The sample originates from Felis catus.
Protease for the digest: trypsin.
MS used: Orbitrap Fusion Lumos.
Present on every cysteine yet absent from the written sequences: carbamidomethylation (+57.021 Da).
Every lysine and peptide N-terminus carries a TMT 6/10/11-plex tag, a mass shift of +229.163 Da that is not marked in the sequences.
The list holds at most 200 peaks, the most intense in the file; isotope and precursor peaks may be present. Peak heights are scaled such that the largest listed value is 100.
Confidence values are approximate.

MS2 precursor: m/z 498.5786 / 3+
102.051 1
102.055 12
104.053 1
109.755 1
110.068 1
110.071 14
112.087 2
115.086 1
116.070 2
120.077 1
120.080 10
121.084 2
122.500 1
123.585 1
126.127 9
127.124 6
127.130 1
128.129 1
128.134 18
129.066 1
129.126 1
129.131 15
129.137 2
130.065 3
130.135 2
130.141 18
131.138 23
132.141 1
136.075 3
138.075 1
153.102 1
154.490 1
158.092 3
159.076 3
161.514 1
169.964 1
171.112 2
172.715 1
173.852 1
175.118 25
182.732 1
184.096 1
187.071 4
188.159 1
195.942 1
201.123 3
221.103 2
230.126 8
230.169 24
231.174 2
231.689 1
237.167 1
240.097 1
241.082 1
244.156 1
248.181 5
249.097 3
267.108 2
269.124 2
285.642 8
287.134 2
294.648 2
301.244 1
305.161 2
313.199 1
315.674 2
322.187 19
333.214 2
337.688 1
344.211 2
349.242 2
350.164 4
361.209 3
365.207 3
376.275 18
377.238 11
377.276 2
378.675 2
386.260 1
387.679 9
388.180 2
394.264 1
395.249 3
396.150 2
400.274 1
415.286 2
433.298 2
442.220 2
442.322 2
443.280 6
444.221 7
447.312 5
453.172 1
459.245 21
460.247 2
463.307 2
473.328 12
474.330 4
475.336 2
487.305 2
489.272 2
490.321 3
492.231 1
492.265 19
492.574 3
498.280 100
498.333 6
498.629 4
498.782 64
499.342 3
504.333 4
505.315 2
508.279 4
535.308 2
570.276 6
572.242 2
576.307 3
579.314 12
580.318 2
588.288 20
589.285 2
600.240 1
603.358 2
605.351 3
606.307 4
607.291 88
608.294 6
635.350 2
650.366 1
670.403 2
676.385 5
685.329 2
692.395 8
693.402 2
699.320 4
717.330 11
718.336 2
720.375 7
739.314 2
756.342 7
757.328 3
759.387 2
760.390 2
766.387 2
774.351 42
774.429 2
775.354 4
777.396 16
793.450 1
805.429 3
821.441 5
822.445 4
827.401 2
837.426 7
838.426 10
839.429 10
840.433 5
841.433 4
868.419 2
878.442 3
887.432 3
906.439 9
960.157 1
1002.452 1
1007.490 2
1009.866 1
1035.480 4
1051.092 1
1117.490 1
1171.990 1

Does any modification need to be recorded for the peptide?
Yes. Modification list: deamidation on N2.

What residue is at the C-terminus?
Arginine, i.e. R.

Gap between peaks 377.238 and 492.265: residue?
It works out to 115.027, which fits asparagine (N) with deamidation (residue mass 115.027).

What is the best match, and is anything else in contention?
FN(+0.98)DLGEEHFR
Probability correct: 0.99

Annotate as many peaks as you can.
b3 (607.291); y6 (774.351); y1 (175.118); cleaved tag (230.169); reporter ion (131.138); y3 (459.245); y4 (588.288); b2 (492.265); y2 (322.187); reporter ion (128.134); reporter ion (130.141); b5 (777.396); reporter ion (129.131); immonium H (110.071); immonium E (102.055); y5 (717.330); b1 (377.238); immonium F (120.080); b6 (906.439); y6^2 (387.679); reporter ion (126.127); y4-H2O^2 (285.642); y3^2 (230.126); y6-H2O (756.342); b4 (720.375); y7^2 (444.221); b3 13C (608.294); y4-H2O (570.276); reporter ion (127.124); y6 13C (775.354); int(GE) (187.071); y5-H2O (699.320); b7 (1035.480); y5-H2O^2 (350.164); y1-NH3 (158.092); int(GE-CO) (159.076); y6-NH3 (757.328); int(EH-H2O) (249.097); precursor-H2O^3 (492.574); y7 (887.432); a6 (878.442); cleaved tag 13C (231.174); y4^2 (294.648); int(EH) (267.108); a1 (349.242); int(LG) (171.112); y3-NH3 (442.220); y2-NH3 (305.161); a7 (1007.490); y6-H2O^2 (378.675); immonium R-NH3 (112.087); y5 13C (718.336); b5-H2O (759.387); reporter ion (130.135); reporter ion (129.137); immonium F 13C (121.084); int(EEH) (396.150); y6^2 13C (388.180); y3 13C (460.247); reporter ion (127.130); reporter ion (128.129); int(GEEH) (453.172); reporter ion 13C (132.141); reporter ion (129.126); y9 (1117.490)

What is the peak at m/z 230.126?
At m/z 230.126: y3^2, corresponding to the last 3 residues (HFR), charge 2+.